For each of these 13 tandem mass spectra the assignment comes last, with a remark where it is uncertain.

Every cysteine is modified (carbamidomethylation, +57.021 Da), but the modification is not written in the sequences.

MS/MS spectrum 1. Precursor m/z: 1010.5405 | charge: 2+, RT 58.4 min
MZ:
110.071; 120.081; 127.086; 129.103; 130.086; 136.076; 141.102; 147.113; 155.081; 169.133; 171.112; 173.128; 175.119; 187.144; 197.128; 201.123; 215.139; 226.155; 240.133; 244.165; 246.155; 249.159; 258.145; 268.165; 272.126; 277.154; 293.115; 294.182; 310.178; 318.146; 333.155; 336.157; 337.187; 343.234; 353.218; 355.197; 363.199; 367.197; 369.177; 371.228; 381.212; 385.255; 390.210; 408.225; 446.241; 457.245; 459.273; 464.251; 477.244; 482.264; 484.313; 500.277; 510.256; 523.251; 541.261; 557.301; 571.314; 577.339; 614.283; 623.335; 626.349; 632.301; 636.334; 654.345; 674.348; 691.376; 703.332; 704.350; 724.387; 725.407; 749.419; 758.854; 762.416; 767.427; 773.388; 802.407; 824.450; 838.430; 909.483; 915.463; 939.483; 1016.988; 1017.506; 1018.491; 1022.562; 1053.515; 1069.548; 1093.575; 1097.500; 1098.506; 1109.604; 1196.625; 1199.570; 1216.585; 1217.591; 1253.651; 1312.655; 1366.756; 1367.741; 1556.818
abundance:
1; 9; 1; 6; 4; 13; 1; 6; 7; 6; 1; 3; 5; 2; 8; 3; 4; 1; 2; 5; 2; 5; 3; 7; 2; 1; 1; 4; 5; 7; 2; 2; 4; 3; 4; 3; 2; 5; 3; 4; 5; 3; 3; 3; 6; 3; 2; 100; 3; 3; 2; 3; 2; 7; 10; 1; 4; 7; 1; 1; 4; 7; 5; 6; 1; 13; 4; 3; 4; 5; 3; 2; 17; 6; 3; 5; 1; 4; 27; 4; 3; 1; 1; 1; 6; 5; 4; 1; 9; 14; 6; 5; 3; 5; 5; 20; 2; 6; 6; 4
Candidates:
1. PVASADLLGSSLFANIPGYK, probability 0.99
Fragment ions:
464.25 → y4
909.48 → y8
1253.65 → y12
762.42 → y7
136.08 → imm Y
691.38 → y6
541.26 → b6
120.08 → imm F
197.13 → b2
577.34 → y5
523.25 → b6-H2O
318.15 → internal PGY
155.08 → internal PG
268.17 → b3
169.13 → a2
1109.60 → y10
654.35 → b7
446.24 → y4-H2O
767.43 → b8
129.10 → y1-H2O
147.11 → y1
1022.56 → y9
310.18 → y2
1196.63 → y11
636.33 → b7-H2O
367.20 → y3
1556.82 → b16
130.09 → y1-NH3
337.19 → b4-H2O
626.35 → a7
371.23 → internal LLGS
201.12 → internal SL
355.20 → b4
258.15 → internal VAS
749.42 → b8-H2O
173.13 → internal SL-CO
408.23 → b5-H2O
333.16 → internal FAN
240.13 → internal VAS-H2O
824.45 → b9
674.35 → y6-NH3
127.09 → internal PG-CO
171.11 → internal VA

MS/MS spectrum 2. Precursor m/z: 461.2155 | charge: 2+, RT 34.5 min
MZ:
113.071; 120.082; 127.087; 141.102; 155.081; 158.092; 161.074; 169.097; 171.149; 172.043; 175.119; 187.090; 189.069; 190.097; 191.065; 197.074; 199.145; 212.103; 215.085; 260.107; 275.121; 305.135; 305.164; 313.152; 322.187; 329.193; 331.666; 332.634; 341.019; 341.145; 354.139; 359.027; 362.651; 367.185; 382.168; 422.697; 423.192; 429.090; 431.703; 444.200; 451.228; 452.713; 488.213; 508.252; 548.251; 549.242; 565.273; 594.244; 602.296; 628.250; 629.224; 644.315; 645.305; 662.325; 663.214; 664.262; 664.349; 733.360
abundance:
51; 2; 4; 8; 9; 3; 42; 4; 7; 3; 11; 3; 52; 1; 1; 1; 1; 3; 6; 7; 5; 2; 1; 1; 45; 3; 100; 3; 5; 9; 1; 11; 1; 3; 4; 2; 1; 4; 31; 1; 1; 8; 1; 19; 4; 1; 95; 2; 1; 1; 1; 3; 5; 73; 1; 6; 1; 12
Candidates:
1. GMAPGGEFR, probability 0.99
Fragment ions:
331.67 → y6++
565.27 → y5
662.33 → y6
189.07 → b2
322.19 → y2
161.07 → a2
508.25 → y4
733.36 → y7
175.12 → y1
341.15 → internal PGGE
155.08 → internal PG
141.10 → internal AP-CO
260.11 → b3
645.31 → y6-NH3
127.09 → internal PG-CO
169.10 → internal AP
548.25 → y5-NH3
212.10 → internal PGG
158.09 → y1-NH3
644.32 → y6-H2O
367.19 → y7++
120.08 → imm F
451.23 → y3
305.16 → y2-NH3
488.21 → internal PGGEF

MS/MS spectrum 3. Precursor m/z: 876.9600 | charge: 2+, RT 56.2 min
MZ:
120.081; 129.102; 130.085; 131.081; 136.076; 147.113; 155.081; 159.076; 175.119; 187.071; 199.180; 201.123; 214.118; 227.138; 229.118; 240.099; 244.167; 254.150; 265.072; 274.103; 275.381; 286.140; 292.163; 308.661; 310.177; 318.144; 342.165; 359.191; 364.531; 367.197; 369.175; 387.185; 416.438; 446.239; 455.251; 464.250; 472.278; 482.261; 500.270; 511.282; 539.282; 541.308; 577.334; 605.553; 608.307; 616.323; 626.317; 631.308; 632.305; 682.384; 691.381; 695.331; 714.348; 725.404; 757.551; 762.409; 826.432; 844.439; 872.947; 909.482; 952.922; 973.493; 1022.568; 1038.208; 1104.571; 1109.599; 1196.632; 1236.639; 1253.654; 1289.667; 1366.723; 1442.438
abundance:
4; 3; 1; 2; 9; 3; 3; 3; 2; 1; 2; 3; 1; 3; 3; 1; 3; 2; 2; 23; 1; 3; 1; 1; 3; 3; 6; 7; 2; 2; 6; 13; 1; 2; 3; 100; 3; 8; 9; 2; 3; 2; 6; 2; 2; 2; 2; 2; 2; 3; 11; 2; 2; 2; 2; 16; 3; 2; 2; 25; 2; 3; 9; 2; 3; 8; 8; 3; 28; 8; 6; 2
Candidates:
1. SADLLGSSLFANIPGYK, probability 0.99
Fragment ions:
464.25 → y4
1253.65 → y12
909.48 → y8
274.10 → b3
762.41 → y7
387.19 → b4
691.38 → y6
500.27 → b5
1022.57 → y9
136.08 → imm Y
1109.60 → y10
1289.67 → b13
482.26 → b5-H2O
1196.63 → y11
359.19 → a4
369.18 → b4-H2O
577.33 → y5
1366.72 → y13
120.08 → imm F
159.08 → b2
229.12 → internal DL
318.14 → internal PGY
147.11 → y1
129.10 → y1-H2O
310.18 → y2
201.12 → internal SL
155.08 → internal PG
973.49 → b10-H2O
826.43 → b9-H2O
539.28 → b6-H2O
472.28 → a5
455.25 → y8++
367.20 → y3
446.24 → y4-H2O
626.32 → b7-H2O
844.44 → b9
131.08 → a2
292.16 → y2-H2O
187.07 → internal AD
130.09 → y1-NH3

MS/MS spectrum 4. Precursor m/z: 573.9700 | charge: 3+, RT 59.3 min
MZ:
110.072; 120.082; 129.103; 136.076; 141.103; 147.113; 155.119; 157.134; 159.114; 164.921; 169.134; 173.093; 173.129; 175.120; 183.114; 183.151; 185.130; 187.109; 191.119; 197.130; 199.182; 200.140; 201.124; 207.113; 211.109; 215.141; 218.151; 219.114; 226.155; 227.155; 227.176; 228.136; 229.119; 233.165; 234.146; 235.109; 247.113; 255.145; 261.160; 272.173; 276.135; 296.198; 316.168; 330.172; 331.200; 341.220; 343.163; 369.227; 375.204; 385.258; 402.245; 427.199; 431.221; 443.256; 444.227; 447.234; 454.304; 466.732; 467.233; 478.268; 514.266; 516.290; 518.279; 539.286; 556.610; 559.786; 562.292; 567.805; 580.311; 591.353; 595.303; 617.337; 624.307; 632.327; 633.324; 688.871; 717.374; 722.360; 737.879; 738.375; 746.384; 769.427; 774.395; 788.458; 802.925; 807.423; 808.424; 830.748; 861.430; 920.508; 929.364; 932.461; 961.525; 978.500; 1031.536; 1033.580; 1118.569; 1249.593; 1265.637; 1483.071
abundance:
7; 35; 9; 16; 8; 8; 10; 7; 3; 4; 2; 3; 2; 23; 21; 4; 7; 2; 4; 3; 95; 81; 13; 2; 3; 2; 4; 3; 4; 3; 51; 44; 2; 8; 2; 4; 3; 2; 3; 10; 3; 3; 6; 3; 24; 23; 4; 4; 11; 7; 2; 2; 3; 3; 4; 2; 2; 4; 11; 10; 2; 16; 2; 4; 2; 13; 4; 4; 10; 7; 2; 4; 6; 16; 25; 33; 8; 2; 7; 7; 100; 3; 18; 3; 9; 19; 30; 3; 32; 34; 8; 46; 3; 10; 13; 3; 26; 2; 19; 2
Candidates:
1. IINIFSVASGHLYER picked at isotope +1, probability 0.85
Fragment ions:
199.18 → a2
200.14 → internal IN-CO
227.18 → b2
932.46 → y8
228.14 → internal IN
120.08 → imm F
861.43 → y7
1118.57 → y10
633.32 → y11++
341.22 → b3
175.12 → y1
1265.64 → y11
774.40 → y6
136.08 → imm Y
1031.54 → y9
559.79 → y10++
375.20 → internal NIF
467.23 → y3
580.31 → y4
233.17 → internal IF-CO
717.37 → y5
738.38 → y13-NH3++
737.88 → y13-H2O++
110.07 → imm H
624.31 → y11-H2O++
466.73 → y8++
235.11 → internal FS
261.16 → internal IF
159.11 → internal SV-CO
431.22 → y7++
187.11 → internal SV
207.11 → internal FS-CO
454.30 → b4

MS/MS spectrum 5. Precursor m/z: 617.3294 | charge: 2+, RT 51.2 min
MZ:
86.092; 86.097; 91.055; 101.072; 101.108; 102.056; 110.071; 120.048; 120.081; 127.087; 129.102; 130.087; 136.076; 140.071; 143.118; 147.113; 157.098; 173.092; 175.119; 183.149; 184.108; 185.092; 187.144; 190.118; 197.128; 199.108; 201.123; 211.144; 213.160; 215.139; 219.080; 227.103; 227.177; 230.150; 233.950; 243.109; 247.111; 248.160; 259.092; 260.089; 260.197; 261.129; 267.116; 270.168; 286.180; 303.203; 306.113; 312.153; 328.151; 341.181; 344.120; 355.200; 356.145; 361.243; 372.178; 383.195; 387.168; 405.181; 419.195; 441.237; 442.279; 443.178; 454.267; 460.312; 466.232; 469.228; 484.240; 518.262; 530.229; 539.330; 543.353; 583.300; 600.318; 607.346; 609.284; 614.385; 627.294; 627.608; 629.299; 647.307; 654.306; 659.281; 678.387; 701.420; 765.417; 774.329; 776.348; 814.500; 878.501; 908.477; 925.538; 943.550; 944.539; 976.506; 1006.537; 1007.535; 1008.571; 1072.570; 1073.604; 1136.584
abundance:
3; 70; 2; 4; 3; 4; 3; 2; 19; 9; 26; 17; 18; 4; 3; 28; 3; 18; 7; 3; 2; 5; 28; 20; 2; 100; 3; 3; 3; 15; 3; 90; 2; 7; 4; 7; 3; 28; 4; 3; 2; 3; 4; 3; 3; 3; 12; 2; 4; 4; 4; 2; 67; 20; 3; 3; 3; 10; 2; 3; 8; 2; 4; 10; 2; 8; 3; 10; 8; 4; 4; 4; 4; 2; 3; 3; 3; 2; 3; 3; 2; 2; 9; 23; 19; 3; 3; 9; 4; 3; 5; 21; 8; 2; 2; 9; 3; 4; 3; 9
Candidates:
1. PEEISAM(+15.99)VLTK, probability 0.90
Fragment ions:
199.11 → a2
227.10 → b2
86.10 → imm L/I
356.15 → b3
248.16 → y2
147.11 → y1
187.14 → internal LT-CO
129.10 → y1-H2O
701.42 → y7-CH4SO
943.55 → y9-CH4SO
361.24 → y3
765.42 → y7
130.09 → y1-NH3
215.14 → internal LT
306.11 → internal SAM(+15.99)
405.18 → internal SAM(+15.99)V
460.31 → y4
1136.58 → y10
1007.54 → y9
678.39 → y6
814.50 → y8-CH4SO
469.23 → b4
230.15 → y2-H2O
102.06 → imm E
259.09 → internal EE
878.50 → y8
328.15 → a3
543.35 → y5-CH4SO
372.18 → internal EEI
247.11 → internal M(+15.99)V
614.39 → y6-CH4SO
627.29 → b6
213.16 → internal VL
609.28 → b6-H2O
201.12 → internal IS
219.08 → internal AM(+15.99)
101.11 → imm K
774.33 → b7
197.13 → internal LT-H2O
607.35 → y5
419.20 → internal ISAM(+15.99)

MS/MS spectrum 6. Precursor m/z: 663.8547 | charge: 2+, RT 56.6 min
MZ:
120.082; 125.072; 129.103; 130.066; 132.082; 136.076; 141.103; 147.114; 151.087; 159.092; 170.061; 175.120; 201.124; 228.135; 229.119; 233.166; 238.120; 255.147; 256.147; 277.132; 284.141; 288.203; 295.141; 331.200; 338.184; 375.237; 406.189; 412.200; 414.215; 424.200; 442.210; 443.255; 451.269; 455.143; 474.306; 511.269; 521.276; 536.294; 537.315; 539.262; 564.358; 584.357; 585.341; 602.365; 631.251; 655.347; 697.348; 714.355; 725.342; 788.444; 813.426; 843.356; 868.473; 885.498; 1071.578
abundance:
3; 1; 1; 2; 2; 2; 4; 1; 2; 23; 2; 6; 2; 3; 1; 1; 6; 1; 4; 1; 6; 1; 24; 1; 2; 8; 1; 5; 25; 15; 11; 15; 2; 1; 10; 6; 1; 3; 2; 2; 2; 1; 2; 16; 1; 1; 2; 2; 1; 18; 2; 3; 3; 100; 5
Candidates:
1. (+42.01)-GRWPWQVSLR, probability 0.90
Fragment ions:
885.50 → y7
414.22 → internal WQV
159.09 → imm W
788.44 → y6
602.37 → y5
443.26 → y7++
474.31 → y4
375.24 → y3
175.12 → y1
284.14 → internal WP
511.27 → internal PWQV
412.20 → internal PWQ
1071.58 → y8
256.15 → internal WP-CO
536.29 → y8++
868.47 → y7-NH3
228.14 → internal QV
585.34 → y5-NH3
201.12 → internal SL
655.35 → p-NH3++
288.20 → y2
584.36 → y5-H2O

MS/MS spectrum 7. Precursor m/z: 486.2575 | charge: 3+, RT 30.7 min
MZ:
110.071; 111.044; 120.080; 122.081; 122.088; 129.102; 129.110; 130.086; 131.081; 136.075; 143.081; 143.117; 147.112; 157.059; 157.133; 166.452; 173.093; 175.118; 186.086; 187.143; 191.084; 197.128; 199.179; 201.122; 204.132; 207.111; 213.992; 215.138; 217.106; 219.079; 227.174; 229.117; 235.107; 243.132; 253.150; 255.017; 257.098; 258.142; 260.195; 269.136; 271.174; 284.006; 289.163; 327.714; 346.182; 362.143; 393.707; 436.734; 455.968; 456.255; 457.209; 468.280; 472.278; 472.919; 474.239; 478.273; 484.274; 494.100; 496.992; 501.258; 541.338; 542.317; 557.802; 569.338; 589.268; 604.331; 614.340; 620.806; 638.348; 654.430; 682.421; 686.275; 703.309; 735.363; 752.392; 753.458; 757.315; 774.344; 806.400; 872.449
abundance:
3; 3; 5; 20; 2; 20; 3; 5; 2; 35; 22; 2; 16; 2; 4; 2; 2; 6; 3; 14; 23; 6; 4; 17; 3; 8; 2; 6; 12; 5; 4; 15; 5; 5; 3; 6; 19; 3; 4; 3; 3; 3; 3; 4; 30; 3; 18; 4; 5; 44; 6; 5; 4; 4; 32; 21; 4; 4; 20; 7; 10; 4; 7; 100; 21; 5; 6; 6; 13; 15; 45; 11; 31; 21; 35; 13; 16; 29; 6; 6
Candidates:
1. (+43.01)-GKVEIIANDQGNR, probability 0.90
Fragment ions:
474.24 → y4
703.31 → y6
346.18 → y3
774.34 → y7
589.27 → y5
757.32 → y7-NH3
686.28 → y6-NH3
457.21 → y4-NH3
175.12 → y1
289.16 → y2

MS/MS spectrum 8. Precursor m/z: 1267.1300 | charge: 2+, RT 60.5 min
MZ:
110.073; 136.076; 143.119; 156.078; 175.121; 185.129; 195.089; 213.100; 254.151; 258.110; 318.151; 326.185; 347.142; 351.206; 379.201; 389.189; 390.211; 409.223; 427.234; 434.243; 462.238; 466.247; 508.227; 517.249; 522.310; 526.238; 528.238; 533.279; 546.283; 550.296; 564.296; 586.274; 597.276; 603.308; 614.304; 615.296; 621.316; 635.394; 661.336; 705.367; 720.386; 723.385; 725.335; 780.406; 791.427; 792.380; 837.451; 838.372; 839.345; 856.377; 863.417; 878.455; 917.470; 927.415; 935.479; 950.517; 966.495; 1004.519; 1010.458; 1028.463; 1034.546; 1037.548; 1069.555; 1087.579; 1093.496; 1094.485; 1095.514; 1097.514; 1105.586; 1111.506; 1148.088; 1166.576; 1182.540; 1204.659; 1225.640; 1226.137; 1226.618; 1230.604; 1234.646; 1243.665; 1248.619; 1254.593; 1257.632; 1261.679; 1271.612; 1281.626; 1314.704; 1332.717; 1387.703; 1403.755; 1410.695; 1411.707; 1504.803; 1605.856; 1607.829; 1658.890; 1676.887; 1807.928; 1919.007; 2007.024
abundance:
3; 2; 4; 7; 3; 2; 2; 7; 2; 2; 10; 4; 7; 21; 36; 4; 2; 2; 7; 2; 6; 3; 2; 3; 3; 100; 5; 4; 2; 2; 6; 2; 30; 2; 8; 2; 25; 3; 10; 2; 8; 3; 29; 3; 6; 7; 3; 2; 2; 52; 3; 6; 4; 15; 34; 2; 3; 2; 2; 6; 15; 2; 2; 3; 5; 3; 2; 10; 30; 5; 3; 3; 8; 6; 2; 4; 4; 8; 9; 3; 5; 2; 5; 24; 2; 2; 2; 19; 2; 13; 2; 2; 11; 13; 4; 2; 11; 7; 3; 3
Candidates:
1. QPGLMAQMATTAAGVAVGSAVGHTLGH, probability 0.90
Fragment ions:
379.20 → b4-NH3
935.48 → y10
1105.59 → y12
621.32 → y6
1261.68 → y14
1332.72 → y15
1034.55 → y11
1403.76 → y16
1605.86 → y18
1504.80 → y17
1676.89 → y19
720.39 → y7
1807.93 → y20
427.23 → y4
156.08 → y1
213.10 → y2
791.43 → y8
1204.66 → y13
564.30 → y5
878.46 → y9
917.47 → y10-H2O
326.19 → y3
110.07 → imm H
1087.58 → y12-H2O
2007.02 → y22
1243.67 → y14-H2O
195.09 → y2-H2O
409.22 → y4-H2O
1314.70 → y15-H2O
1658.89 → y19-H2O
1411.71 → b15-H2O M+1
603.31 → y6-H2O
1410.70 → b15-H2O
546.28 → y5-H2O

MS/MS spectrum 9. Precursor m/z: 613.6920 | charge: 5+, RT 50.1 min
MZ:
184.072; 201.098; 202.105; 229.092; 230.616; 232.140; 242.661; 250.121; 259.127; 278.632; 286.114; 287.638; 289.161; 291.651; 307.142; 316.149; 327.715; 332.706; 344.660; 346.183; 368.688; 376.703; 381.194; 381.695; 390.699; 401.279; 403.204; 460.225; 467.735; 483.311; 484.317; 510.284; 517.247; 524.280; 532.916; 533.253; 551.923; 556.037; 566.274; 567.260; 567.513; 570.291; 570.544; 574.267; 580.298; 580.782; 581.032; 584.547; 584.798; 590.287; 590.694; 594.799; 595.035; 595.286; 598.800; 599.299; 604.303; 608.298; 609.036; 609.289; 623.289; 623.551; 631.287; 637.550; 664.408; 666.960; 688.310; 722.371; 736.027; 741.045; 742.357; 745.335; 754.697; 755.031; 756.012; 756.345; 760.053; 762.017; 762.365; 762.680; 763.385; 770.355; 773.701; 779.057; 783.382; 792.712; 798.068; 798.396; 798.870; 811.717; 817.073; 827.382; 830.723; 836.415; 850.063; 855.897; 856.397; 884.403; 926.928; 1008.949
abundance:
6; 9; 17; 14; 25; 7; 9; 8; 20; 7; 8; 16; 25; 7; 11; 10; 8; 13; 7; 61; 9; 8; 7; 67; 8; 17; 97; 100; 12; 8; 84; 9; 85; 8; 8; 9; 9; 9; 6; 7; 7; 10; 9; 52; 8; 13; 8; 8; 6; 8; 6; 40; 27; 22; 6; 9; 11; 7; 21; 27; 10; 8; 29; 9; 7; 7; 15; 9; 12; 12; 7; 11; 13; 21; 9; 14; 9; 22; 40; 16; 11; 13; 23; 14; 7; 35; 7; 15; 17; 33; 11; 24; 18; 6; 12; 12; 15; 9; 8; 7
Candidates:
1. (+43.01)-GKGSSRGGRGGRSHASKSHGSGGGGGGGGGGGGGNR, probability 0.90
Fragment ions:
460.23 → y5
403.20 → y4
517.25 → y6
346.18 → y3
574.27 → y7
631.29 → y8
230.62 → y5++
289.16 → y2
755.03 → b25+++
259.13 → y6++
202.11 → y4++
287.64 → y7++
688.31 → y9
229.09 → internal GGN
736.03 → b24+++
850.06 → b30+++
745.34 → y10
570.29 → b12-NH3++
316.15 → y8++
286.11 → internal GGGN
344.66 → y9++

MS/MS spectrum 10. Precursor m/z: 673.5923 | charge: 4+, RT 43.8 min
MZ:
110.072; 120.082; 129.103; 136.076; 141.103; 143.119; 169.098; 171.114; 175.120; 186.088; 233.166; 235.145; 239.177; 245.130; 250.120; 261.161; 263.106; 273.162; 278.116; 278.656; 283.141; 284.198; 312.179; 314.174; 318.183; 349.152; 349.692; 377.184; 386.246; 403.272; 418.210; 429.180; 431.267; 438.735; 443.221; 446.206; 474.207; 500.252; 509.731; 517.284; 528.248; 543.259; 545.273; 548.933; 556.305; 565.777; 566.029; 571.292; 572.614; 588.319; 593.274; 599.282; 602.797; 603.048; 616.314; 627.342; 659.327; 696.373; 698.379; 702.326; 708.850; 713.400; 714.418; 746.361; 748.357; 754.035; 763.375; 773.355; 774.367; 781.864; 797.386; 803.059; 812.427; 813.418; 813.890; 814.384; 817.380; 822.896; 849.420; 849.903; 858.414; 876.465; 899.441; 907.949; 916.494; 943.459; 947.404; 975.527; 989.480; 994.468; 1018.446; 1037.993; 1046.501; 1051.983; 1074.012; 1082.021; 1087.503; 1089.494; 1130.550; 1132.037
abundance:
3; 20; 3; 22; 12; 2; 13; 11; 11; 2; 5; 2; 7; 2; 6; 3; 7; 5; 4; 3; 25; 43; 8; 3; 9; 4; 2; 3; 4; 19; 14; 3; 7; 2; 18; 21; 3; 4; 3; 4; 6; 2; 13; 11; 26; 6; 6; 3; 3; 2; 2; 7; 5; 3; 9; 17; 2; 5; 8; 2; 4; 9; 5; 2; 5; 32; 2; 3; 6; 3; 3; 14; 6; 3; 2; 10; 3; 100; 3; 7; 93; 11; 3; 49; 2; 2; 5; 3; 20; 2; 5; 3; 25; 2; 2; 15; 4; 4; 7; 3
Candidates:
1. LGIFPANYVAPCRPAASPAPPPSRPS picked at isotope +1, probability 0.40
Fragment ions:
284.20 → b3
754.04 → y22+++
283.14 → internal PAN
136.08 → imm Y
446.21 → internal PANY
120.08 → imm F
403.27 → a4
1082.02 → y21++
803.06 → y23+++
545.27 → internal PANYV
171.11 → b2
876.47 → b8
318.18 → internal GIF
713.40 → b7
616.31 → y13++
431.27 → b4
1130.55 → y22++
696.37 → b7-NH3
349.15 → internal ANY
377.18 → internal NYV
975.53 → b9
1037.99 → y20-NH3++
899.44 → y18-NH3++
849.42 → y17-H2O++
143.12 → a2

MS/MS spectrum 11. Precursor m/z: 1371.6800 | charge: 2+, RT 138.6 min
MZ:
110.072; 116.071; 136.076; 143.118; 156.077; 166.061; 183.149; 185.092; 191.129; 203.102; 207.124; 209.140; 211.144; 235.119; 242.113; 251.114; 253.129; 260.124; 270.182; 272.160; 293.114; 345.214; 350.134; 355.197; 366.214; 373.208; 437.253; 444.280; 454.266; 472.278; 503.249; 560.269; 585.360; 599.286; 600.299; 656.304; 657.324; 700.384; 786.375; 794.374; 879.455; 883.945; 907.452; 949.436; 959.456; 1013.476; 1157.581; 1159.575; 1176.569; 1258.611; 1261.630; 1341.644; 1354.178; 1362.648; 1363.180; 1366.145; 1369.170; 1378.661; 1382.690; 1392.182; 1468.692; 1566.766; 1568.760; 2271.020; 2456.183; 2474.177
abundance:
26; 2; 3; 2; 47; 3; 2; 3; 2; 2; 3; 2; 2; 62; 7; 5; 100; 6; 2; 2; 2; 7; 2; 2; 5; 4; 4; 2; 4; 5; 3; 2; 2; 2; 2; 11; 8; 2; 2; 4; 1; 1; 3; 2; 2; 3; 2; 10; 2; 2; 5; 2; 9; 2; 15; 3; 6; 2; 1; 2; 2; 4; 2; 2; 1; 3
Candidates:
1. TTGIVMDSGDGVTHIVPIYEGYALPH, probability 0.90
Fragment ions:
253.13 → y2
235.12 → y2-H2O
156.08 → y1
110.07 → imm H
1159.58 → y10
345.21 → a4
242.11 → b3-H2O
260.12 → b3
1261.63 → y24-H2O++
366.21 → y3
472.28 → b5
437.25 → y4
373.21 → b4
454.27 → b5-H2O
136.08 → imm Y
185.09 → b2-H2O
503.25 → internal PIYE
203.10 → b2
211.14 → internal PI
272.16 → internal TGI
293.11 → internal YE
183.15 → internal PI-CO
270.18 → internal GIV
444.28 → a5
355.20 → b4-H2O
350.13 → internal YEG
949.44 → y8
786.38 → y7
560.27 → internal PIYEG
1176.57 → y22-H2O++

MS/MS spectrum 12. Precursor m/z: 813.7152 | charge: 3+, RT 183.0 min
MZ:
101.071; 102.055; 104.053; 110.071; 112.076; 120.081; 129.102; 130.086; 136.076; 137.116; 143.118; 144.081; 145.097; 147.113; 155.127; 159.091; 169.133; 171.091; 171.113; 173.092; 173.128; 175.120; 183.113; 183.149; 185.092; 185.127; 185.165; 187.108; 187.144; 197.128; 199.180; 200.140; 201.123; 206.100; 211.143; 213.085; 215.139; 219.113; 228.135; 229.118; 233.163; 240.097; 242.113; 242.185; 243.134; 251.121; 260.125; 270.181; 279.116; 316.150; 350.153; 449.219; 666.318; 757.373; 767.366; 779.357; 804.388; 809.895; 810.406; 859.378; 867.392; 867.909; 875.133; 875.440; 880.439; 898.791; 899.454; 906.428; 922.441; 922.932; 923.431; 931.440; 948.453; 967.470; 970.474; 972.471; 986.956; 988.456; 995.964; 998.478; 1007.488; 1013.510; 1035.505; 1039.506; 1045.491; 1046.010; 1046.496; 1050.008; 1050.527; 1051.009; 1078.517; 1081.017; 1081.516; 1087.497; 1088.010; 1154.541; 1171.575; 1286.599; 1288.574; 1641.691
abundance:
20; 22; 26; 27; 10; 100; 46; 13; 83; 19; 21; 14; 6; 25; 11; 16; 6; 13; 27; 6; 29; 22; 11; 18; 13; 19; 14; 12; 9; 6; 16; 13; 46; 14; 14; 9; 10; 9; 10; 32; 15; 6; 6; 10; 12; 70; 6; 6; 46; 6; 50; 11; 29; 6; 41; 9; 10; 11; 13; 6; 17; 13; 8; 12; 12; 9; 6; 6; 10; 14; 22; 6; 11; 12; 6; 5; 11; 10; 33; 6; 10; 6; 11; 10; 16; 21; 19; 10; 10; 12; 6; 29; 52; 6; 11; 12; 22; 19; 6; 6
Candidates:
1. MFAVEQDGFKN(+0.98)GFSITGGEFTR, probability 0.99
Fragment ions:
120.08 → imm F
251.12 → a2
1081.52 → y20++ M+1
350.15 → b3
279.12 → b2
767.37 → y7
995.96 → y18++
1081.02 → y20++
666.32 → y6
104.05 → imm M
1171.58 → y11
175.12 → y1
102.06 → imm E
923.43 → y17-NH3++ M+1
101.07 → imm Q
1286.60 → y12
1045.49 → y19++
922.93 → y17-NH3++
967.47 → y9
880.44 → y8
1154.54 → y21++
449.22 → b4
809.90 → y15++
986.96 → y18-H2O++
922.44 → y17-H2O++
931.44 → y17++

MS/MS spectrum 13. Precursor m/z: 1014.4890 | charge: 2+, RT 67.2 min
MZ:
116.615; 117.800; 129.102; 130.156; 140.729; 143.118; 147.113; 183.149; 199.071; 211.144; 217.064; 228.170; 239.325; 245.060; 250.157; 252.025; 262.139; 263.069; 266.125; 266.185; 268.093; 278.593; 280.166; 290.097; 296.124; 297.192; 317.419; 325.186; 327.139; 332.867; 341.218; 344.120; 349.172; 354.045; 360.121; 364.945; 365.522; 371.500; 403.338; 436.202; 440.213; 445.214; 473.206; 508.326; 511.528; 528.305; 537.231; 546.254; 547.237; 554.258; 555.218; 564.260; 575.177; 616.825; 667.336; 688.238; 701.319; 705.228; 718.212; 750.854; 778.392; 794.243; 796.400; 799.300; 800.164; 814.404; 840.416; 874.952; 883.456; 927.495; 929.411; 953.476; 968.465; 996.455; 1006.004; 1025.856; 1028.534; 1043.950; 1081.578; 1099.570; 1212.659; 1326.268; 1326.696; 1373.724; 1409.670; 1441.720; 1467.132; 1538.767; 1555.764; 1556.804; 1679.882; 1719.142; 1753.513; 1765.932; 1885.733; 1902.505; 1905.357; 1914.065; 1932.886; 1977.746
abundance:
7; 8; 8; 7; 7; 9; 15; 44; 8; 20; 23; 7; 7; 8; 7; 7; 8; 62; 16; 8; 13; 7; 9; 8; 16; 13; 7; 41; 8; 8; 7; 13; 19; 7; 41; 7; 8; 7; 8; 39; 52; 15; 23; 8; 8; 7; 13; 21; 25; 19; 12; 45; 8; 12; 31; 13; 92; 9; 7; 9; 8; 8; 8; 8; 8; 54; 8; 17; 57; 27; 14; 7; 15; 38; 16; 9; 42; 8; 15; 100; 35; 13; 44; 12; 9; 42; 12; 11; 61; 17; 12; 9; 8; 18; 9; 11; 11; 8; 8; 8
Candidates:
1. M(+15.99)DPLNDNIATLLHQSSDK, probability 0.99
Fragment ions:
1099.57 → y10
701.32 → y6
263.07 → b2
1555.76 → y14
883.46 → y16++
814.40 → y7
440.21 → internal DPLN
564.26 → y5
1326.70 → y12
183.15 → internal PL-CO
1028.53 → y9
1441.72 → y13
325.19 → internal PLN
360.12 → b3
436.20 → y4
1212.66 → y11
667.34 → internal PLNDNI
927.50 → y8
547.24 → y5-NH3
473.21 → b4
546.25 → y5-H2O
211.14 → internal PL
349.17 → y3
554.26 → internal PLNDN
874.95 → y16-NH3++
296.12 → b3-CH4SO
266.13 → internal HQ
147.11 → y1
445.21 → a4
929.41 → b8
344.12 → internal NDN
799.30 → b7-NH3
129.10 → y1-H2O
290.10 → internal SSD
245.06 → b2-H2O
199.07 → b2-CH4SO
840.42 → b15++
262.14 → y2
778.39 → y14++
796.40 → y7-H2O

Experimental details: The sample was obtained from Homo sapiens. Fragment ions were generated by HCD.